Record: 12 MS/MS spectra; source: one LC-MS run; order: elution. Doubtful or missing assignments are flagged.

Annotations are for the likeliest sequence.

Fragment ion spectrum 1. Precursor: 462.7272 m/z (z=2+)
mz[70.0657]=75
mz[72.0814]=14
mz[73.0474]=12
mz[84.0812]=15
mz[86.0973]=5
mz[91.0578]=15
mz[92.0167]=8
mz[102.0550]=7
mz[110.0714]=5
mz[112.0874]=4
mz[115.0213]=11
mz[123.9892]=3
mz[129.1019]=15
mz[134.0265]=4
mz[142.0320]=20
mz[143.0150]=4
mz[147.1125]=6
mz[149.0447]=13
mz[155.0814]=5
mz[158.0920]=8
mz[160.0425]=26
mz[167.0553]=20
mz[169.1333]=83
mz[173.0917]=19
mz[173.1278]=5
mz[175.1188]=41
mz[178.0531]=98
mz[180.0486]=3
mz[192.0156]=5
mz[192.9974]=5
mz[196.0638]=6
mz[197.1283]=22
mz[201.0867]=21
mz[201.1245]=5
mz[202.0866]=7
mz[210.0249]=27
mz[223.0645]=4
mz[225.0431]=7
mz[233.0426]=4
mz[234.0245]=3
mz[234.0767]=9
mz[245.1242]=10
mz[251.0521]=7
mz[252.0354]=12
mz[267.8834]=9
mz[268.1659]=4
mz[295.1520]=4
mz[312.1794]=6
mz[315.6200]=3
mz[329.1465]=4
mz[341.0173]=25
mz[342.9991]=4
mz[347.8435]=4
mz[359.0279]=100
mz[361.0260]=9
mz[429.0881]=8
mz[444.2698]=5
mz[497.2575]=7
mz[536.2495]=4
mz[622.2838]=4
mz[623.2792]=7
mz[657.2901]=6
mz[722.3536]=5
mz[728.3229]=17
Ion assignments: [(175.1188, "y1 +R"), (312.1794, "y2 +H"), (497.2575, "y4 +AN"), (657.2901, "y5 +C(+57.02)"), (329.1465, "y5^2"), (728.3229, "y6 +A"), (197.1283, "b2 +PV"), (268.1659, "b3 +A"), (158.0920, "y1-17"), (295.1520, "y2-17"), (169.1333, "a2"), (70.0657, "P immonium"), (72.0814, "V immonium"), (110.0714, "H immonium"), (112.0874, "R-17 immonium")]
Shortlist:
  PVAC(+57.02)ANHR - 0.95

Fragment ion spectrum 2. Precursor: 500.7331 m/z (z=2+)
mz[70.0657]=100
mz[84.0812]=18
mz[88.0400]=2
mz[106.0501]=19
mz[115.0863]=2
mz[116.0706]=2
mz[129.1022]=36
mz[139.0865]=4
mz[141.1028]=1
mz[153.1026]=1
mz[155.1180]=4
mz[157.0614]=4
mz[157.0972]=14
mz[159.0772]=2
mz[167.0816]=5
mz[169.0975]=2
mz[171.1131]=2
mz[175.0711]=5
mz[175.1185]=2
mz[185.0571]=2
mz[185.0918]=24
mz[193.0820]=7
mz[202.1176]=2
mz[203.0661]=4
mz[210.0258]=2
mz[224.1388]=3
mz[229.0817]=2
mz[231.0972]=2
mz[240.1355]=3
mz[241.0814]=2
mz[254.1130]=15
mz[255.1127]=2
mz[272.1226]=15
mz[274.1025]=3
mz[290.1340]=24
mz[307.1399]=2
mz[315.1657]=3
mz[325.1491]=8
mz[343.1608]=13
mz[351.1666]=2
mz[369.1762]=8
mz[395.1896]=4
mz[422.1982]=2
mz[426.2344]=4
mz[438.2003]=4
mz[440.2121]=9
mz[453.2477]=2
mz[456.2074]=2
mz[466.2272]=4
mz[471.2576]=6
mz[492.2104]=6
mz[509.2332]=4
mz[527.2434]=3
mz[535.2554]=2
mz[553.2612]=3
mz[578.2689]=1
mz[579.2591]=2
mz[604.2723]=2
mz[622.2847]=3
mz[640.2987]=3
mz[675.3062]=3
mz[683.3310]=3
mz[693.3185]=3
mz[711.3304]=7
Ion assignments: [(106.0501, "y1 +S"), (193.0820, "y2 +S"), (290.1340, "y3 +P"), (241.0814, "b2 +E(-18.01)E"), (369.1762, "b3 +K"), (466.2272, "b4 +P"), (553.2612, "b5 +S"), (640.2987, "b6 +S"), (711.3304, "b7 +A"), (88.0400, "y1-18"), (175.0711, "y2-18"), (272.1226, "y3-18"), (343.1608, "y4-18"), (351.1666, "b3-18"), (535.2554, "b5-18"), (622.2847, "b6-18"), (693.3185, "b7-18"), (683.3310, "a7"), (141.1028, "internal-AP-28"), (157.0972, "internal-PS-28"), (159.0772, "internal-SA"), (167.0816, "internal-PS-18"), (169.0975, "internal-AP"), (185.0918, "internal-PS"), (440.2121, "internal-PSSAP"), (527.2434, "internal-PSSAPS"), (70.0657, "P immonium"), (84.0812, "K-17 immonium")]
Shortlist:
  E(-18.01)EKPSSAPSS - 0.45
  EE(-18.01)KPSSAPSS - 0.45
Too few site-determining ions to place the modification firmly.

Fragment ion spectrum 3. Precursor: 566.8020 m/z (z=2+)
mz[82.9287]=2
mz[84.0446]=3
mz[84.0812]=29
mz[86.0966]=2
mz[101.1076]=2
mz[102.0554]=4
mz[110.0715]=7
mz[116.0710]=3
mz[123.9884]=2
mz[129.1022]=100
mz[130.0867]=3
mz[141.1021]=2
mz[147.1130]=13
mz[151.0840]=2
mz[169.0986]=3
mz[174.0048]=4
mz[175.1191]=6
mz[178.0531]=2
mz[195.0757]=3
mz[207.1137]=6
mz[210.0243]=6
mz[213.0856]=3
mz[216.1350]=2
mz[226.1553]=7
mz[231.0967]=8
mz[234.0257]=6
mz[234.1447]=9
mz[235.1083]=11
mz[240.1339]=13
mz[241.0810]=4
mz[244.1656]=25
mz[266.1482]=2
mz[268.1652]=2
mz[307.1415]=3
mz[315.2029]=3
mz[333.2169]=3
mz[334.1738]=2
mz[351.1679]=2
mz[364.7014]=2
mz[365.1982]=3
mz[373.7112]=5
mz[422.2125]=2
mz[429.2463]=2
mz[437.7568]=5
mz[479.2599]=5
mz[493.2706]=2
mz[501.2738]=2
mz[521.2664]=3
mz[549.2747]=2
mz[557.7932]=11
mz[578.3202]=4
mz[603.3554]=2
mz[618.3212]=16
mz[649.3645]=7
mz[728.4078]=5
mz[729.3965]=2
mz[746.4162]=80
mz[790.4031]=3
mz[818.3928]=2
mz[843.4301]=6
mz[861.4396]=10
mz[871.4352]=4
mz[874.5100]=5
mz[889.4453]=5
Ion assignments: -
Shortlist: unassigned

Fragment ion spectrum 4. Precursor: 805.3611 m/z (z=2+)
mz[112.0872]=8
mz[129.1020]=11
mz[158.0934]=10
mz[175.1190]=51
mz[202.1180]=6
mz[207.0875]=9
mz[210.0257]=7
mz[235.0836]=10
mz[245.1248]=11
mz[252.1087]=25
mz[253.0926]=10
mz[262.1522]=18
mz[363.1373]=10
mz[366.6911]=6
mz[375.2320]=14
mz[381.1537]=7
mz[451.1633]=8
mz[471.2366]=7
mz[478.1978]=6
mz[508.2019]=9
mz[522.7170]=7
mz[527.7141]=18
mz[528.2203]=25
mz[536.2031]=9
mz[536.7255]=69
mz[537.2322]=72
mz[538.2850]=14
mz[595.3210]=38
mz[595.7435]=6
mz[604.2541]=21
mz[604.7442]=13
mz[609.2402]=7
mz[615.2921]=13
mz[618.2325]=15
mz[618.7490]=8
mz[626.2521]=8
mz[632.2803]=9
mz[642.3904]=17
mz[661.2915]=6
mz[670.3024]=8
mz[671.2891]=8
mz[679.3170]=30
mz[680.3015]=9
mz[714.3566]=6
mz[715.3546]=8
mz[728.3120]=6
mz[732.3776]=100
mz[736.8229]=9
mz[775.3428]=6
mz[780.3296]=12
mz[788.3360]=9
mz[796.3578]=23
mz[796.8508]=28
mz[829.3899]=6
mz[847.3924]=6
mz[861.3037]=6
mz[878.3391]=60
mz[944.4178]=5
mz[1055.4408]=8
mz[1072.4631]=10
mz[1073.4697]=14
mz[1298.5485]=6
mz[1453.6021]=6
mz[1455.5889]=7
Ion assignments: [(175.1190, "y1 +R"), (262.1522, "y2 +S"), (375.2320, "y3 +I"), (595.3210, "y5 +GY"), (732.3776, "y6 +H"), (366.6911, "y6^2"), (847.3924, "y7 +D"), (1073.4697, "y9 +Q(-17.03)D"), (537.2322, "y9^2"), (615.2921, "y10^2 +R"), (736.8229, "y12^2 +NE"), (252.1087, "b2 +HN"), (381.1537, "b3 +E"), (878.3391, "b7"), (508.2019, "b8^2 +H"), (158.0934, "y1-17"), (245.1248, "y2-17"), (714.3566, "y6-18"), (715.3546, "y6-17"), (829.3899, "y7-18"), (944.4178, "y8-18"), (1055.4408, "y9-18"), (528.2203, "y9-18^2"), (671.2891, "y11-17^2"), (728.3120, "y12-17^2"), (235.0836, "b2-17"), (363.1373, "b3-18"), (861.3037, "b7-17"), (527.7141, "b9-18^2"), (609.2402, "b10-18^2"), (796.3578, "p-18^2"), (796.8508, "p-17^2"), (253.0926, "internal-DH"), (471.2366, "internal-HGYI"), (112.0872, "R-17 immonium")]
Shortlist:
  HNERQ(-17.03)DDHGYISR - 0.70
  something unlisted - 0.30

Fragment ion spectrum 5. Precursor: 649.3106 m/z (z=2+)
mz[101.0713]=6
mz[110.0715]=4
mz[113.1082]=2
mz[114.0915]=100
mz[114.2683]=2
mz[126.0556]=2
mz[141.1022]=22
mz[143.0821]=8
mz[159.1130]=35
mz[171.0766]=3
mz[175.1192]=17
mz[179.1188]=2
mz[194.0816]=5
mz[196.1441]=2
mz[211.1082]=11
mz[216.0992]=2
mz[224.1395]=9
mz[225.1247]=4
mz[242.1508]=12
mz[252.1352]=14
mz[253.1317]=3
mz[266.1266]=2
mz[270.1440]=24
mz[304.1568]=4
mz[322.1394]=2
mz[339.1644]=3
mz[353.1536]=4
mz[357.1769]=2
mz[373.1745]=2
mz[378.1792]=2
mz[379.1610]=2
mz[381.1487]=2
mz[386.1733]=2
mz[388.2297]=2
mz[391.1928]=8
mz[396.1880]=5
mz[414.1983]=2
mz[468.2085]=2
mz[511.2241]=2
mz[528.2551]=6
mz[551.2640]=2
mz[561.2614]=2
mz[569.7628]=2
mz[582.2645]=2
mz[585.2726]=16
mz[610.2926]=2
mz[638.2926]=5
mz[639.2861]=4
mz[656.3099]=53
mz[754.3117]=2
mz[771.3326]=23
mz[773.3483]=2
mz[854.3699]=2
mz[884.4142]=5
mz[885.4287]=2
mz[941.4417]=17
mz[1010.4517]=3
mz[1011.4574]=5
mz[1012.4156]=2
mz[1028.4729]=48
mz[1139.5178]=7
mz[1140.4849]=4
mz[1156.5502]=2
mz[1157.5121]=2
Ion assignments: [(175.1192, "y1 +R"), (304.1568, "y2 +E"), (391.1928, "y3 +S"), (528.2551, "y4 +H"), (585.2726, "y5 +G"), (656.3099, "y6 +A"), (771.3326, "y7 +D"), (386.1733, "y7^2"), (884.4142, "y8 +L"), (941.4417, "y9 +G"), (1028.4729, "y10 +S"), (270.1440, "b2 +(+42.01)-VQ"), (357.1769, "b3 +S"), (414.1983, "b4 +G"), (511.2241, "y4-17"), (638.2926, "y6-18"), (639.2861, "y6-17"), (754.3117, "y7-17"), (1010.4517, "y10-18"), (1011.4574, "y10-17"), (1139.5178, "y11-17"), (569.7628, "y11-18^2"), (252.1352, "b2-18"), (339.1644, "b3-18"), (396.1880, "b4-18"), (114.0915, "a1"), (242.1508, "a2"), (216.0992, "internal-QS"), (266.1266, "internal-AGH"), (353.1536, "internal-AGHS"), (381.1487, "internal-DAGH"), (101.0713, "Q immonium"), (110.0715, "H immonium")]
Shortlist:
  (+42.01)-VQSGLDAGHSER - 0.90

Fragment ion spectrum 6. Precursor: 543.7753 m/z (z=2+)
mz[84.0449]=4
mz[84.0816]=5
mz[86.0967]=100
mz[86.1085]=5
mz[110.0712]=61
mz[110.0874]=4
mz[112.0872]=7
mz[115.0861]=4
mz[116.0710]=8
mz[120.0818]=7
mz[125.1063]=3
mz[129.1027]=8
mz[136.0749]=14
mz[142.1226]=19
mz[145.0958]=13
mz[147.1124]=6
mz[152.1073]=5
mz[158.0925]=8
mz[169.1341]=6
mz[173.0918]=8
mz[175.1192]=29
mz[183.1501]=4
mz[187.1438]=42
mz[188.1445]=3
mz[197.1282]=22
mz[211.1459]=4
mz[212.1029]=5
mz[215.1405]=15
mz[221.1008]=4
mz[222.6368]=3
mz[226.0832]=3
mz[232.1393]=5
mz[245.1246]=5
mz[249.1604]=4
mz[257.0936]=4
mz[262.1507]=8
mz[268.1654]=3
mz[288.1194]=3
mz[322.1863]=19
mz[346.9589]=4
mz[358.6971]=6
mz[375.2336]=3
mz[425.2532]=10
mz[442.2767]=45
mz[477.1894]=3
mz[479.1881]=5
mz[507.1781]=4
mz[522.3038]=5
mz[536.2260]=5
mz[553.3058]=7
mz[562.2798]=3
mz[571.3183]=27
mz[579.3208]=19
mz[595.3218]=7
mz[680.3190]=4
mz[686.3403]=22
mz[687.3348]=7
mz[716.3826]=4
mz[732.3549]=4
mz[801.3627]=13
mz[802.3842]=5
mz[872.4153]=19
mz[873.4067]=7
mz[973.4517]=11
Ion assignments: [(175.1192, "y1 +R"), (232.1393, "y2 +G"), (442.2767, "y4 +PL"), (571.3183, "y5 +E"), (686.3403, "y6 +D"), (801.3627, "y7 +D"), (872.4153, "y8 +A"), (973.4517, "y9 +T"), (215.1405, "b2 +IT"), (158.0925, "y1-17"), (425.2532, "y4-17"), (553.3058, "y5-18"), (197.1282, "b2-18"), (268.1654, "b3-18"), (187.1438, "a2"), (145.0958, "internal-TA-28"), (173.0918, "internal-TA"), (288.1194, "internal-TAD"), (84.0449, "E-18 immonium"), (86.0967, "L/I immonium"), (112.0872, "R-17 immonium")]
Shortlist:
  ITADDEPLGR - 0.99

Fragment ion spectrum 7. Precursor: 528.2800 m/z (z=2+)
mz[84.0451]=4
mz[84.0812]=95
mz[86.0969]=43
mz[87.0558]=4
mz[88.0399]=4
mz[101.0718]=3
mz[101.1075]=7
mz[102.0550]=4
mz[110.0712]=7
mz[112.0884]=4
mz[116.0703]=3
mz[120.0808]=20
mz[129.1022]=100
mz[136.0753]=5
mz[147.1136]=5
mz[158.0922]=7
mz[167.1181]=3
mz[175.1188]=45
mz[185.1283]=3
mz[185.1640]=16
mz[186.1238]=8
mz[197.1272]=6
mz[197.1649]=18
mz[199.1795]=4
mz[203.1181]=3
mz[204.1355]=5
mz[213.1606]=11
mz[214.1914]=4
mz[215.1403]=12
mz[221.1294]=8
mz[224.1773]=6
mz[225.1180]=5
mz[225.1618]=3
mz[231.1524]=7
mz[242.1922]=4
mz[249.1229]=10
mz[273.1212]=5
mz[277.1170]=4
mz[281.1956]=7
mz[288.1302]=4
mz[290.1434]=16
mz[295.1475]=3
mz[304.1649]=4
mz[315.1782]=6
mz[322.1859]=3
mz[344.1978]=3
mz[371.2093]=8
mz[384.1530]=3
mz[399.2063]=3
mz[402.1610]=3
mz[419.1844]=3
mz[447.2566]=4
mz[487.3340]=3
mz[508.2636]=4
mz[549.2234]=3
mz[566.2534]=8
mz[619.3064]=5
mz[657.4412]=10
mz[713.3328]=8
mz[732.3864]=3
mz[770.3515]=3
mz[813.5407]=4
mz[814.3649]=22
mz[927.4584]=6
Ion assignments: [(175.1188, "y1 +R"), (290.1434, "y2 +D"), (419.1844, "y3 +E"), (566.2534, "y4 +F"), (713.3328, "y5 +F"), (814.3649, "y6 +T"), (927.4584, "y7 +I"), (158.0922, "y1-17"), (273.1212, "y2-17"), (402.1610, "y3-17"), (549.2234, "y4-17"), (224.1773, "b2-18"), (225.1618, "b2-17"), (101.1075, "a1"), (214.1914, "a2"), (84.0451, "E-18 immonium"), (84.0812, "K-17 immonium"), (86.0969, "L/I immonium"), (88.0399, "D immonium"), (102.0550, "E immonium"), (120.0808, "F immonium")]
Shortlist:
  KITFFEDR - 0.99

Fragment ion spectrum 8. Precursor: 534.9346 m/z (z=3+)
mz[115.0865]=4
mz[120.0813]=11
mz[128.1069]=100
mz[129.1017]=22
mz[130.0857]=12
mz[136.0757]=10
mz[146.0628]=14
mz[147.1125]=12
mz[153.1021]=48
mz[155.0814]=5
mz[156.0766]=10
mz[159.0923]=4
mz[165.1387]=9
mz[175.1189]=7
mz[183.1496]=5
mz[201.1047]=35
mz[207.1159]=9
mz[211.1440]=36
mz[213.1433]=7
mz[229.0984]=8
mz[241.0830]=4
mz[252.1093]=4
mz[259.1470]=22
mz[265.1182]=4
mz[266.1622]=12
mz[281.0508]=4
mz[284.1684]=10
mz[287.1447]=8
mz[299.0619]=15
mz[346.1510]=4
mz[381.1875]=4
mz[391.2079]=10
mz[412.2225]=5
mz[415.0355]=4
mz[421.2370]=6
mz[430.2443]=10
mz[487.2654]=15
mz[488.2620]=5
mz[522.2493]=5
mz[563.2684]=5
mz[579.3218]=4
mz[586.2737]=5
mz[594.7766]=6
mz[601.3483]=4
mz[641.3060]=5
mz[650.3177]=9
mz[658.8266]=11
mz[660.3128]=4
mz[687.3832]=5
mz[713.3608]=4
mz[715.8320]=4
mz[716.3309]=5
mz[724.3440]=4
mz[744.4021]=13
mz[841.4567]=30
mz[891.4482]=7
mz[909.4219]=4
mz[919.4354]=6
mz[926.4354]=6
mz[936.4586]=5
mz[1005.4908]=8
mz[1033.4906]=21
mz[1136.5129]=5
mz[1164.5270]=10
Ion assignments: [(147.1125, "y1 +K"), (284.1684, "y2 +H"), (926.4354, "y8"), (658.8266, "y11^2 +SFR"), (724.3440, "y12^2 +M"), (287.1447, "b2 +(+42.01)-LM"), (660.3128, "b11^2"), (129.1017, "y1-18"), (130.0857, "y1-17"), (266.1622, "y2-18"), (381.1875, "y3-17"), (909.4219, "y8-17"), (650.3177, "y11-17^2"), (715.8320, "y12-17^2"), (594.7766, "b10-17^2"), (128.1069, "a1"), (259.1470, "a2"), (391.2079, "internal-SFR"), (488.2620, "internal-SFRP"), (522.2493, "internal-MSFR"), (120.0813, "F immonium"), (716.3309, "y12-17^2 iso1")]
Shortlist:
  (+42.01)-LMSFRPIC(+57.02)SANHK - 0.40
  something unlisted - 0.60

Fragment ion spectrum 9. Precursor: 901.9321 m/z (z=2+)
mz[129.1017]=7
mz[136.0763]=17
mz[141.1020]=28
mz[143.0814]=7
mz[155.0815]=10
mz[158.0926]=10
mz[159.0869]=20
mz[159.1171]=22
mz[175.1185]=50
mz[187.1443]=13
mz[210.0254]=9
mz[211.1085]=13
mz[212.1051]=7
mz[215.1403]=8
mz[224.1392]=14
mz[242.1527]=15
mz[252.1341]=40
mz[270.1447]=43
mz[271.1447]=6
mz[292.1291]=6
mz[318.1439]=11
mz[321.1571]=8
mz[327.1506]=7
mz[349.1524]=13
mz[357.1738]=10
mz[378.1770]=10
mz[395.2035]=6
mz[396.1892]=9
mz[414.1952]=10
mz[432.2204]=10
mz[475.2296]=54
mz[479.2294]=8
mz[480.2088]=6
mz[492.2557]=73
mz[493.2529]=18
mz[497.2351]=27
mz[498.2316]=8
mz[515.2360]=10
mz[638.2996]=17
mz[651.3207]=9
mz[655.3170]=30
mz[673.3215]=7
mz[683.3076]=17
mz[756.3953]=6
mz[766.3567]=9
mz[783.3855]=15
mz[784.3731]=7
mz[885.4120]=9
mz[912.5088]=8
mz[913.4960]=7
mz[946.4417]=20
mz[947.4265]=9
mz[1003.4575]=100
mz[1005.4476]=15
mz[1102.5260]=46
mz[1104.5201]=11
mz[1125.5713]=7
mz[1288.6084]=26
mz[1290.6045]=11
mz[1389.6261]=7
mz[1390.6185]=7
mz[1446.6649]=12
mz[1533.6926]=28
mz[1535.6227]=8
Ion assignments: [(175.1185, "y1 +R"), (395.2035, "y3 +GY"), (492.2557, "y4 +P"), (655.3170, "y5 +Y"), (783.3855, "y6 +Q"), (946.4417, "y7 +Y"), (1003.4575, "y8 +G"), (1102.5260, "y9 +V"), (1288.6084, "y10 +W"), (1446.6649, "y12 +GT"), (1533.6926, "y13 +S"), (270.1447, "b2 +(+42.01)-VQ"), (357.1738, "b3 +S"), (414.1952, "b4 +G"), (515.2360, "b5 +T"), (158.0926, "y1-17"), (321.1571, "y2-17"), (378.1770, "y3-17"), (475.2296, "y4-17"), (638.2996, "y5-17"), (766.3567, "y6-17"), (252.1341, "b2-18"), (396.1892, "b4-18"), (497.2351, "b5-18"), (683.3076, "b6-18"), (1390.6185, "b12-18"), (242.1527, "a2"), (155.0815, "internal-PG"), (292.1291, "internal-YQ"), (318.1439, "internal-YPG"), (136.0763, "Y immonium")]
Shortlist:
  (+42.01)-VQSGTWVGYQYPGYR - 0.90

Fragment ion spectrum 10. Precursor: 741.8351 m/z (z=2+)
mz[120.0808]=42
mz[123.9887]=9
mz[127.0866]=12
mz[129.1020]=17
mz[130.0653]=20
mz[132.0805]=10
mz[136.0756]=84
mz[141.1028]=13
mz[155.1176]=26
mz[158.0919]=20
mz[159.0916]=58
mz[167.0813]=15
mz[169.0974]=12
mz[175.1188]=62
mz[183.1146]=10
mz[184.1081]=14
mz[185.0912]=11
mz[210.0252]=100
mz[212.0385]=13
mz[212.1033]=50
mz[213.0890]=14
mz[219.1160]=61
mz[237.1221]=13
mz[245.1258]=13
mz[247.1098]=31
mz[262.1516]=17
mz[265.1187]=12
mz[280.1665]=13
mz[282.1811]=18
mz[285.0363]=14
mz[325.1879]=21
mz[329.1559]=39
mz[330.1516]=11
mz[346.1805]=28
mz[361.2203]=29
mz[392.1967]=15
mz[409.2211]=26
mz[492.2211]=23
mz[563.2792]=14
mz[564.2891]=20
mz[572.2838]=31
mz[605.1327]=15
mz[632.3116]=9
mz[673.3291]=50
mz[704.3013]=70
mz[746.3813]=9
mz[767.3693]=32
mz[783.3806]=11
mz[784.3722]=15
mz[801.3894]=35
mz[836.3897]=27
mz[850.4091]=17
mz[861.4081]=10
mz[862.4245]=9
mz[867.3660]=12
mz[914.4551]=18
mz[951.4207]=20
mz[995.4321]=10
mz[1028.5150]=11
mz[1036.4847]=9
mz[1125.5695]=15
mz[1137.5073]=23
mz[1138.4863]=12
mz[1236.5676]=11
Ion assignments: [(175.1188, "y1 +R"), (564.2891, "y5"), (836.3897, "y7 +E(+14.02)E"), (951.4207, "y8 +D"), (1137.5073, "y9 +W"), (1236.5676, "y10 +V"), (247.1098, "b2 +M(+15.99)V"), (346.1805, "b3 +V"), (158.0919, "y1-17"), (183.1146, "b2-64"), (282.1811, "b3-64"), (219.1160, "a2"), (120.0808, "F immonium"), (159.0916, "W immonium")]
Shortlist:
  M(+15.99)VVWDE(+14.02)EGFQGR - 0.45
  M(+15.99)VVWDEE(+14.02)GFQGR - 0.45
Too few site-determining ions to place the modification firmly.

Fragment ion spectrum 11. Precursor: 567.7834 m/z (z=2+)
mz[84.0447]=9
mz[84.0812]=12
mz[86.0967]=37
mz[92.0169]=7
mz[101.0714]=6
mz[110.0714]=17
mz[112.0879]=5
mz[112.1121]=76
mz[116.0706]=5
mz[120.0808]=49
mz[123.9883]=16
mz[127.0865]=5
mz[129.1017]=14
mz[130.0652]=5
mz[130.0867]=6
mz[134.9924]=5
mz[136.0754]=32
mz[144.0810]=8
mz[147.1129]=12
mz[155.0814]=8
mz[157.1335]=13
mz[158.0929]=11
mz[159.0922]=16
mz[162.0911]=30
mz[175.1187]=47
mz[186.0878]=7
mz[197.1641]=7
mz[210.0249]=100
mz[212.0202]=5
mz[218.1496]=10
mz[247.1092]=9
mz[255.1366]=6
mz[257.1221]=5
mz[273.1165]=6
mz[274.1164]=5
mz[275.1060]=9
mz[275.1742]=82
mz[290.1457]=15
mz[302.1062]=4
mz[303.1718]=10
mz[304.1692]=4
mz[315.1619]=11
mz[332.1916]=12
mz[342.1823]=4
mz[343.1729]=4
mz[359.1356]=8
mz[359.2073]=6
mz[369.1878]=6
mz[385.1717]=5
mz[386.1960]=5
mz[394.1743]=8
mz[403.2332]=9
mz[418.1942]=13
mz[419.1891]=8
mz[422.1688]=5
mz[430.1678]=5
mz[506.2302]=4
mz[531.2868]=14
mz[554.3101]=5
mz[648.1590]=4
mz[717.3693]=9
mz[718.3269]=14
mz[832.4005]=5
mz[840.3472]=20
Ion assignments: [(147.1129, "y1 +K"), (218.1496, "y2 +A"), (332.1916, "y3 +N"), (403.2332, "y4 +A"), (531.2868, "y6 +GA"), (717.3693, "y7 +W"), (832.4005, "y8 +D"), (303.1718, "b2 +(+26.02)-YL"), (418.1942, "b3 +D"), (129.1017, "y1-18"), (130.0867, "y1-17"), (315.1619, "y3-17"), (386.1960, "y4-17"), (162.0911, "a1"), (275.1742, "a2"), (257.1221, "internal-AAN"), (359.1356, "internal-DWG"), (84.0812, "K-17 immonium"), (86.0967, "L/I immonium"), (136.0754, "Y immonium"), (159.0922, "W immonium")]
Shortlist:
  (+26.02)-YLDWGAANAK - 0.90

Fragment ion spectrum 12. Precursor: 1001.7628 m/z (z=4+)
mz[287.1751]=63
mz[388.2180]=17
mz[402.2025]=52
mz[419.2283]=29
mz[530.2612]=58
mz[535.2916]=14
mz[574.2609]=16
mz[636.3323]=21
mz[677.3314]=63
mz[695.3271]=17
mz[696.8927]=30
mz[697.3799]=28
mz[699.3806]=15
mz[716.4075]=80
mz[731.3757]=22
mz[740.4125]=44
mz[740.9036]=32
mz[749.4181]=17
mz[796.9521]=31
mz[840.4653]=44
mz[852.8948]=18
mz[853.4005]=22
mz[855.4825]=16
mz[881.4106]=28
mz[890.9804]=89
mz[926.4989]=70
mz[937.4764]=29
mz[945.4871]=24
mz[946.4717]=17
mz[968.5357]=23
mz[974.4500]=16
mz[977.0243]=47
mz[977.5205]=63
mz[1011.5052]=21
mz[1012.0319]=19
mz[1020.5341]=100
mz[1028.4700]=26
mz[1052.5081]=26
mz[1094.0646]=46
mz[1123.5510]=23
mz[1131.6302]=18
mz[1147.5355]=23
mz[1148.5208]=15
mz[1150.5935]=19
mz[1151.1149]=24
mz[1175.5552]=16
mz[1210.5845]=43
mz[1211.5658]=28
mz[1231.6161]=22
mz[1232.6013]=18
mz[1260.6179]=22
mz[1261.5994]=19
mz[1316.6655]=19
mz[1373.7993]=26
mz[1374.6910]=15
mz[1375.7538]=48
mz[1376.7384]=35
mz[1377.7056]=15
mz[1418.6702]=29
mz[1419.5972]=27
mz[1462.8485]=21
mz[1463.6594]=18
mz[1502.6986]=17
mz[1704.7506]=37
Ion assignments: [(716.4075, "y6"), (696.8927, "y11^2"), (740.4125, "y12^2 +S"), (796.9521, "y13^2 +L"), (840.4653, "y14^2 +S"), (890.9804, "y15^2 +T"), (926.4989, "y16^2 +A"), (977.0243, "y17^2 +T"), (1020.5341, "y18^2 +S"), (1094.0646, "y19^2 +F"), (287.1751, "b2 +(+26.02)-LF"), (402.2025, "b3 +D"), (530.2612, "b4 +Q"), (677.3314, "b5 +F"), (881.4106, "b7 +FG"), (1147.5355, "b9 +EH"), (574.2609, "b9^2"), (1260.6179, "b10 +L"), (852.8948, "b14^2"), (699.3806, "y6-17"), (855.4825, "y7-17"), (1131.6302, "y9-17"), (1375.7538, "y11-17"), (968.5357, "y17-17^2"), (1012.0319, "y18-17^2"), (974.4500, "b16-17^2"), (1232.6013, "a10"), (853.4005, "b14^2 iso1"), (977.5205, "y17^2 iso1")]
Shortlist:
  (+26.02)-LFDQFFGEHLLESDLFSTATSLSPFYLRPPSFLR - 0.90

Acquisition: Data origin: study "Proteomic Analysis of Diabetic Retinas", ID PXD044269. The material is from Mus musculus. Sample details: strain: C57BL/6J; material: retina; extract: global proteome (no glycan enrichment). The peptides result from digestion with trypsin. The peptide ions were fragmented by HCD; the mass spectrometer was LTQ Orbitrap Velos.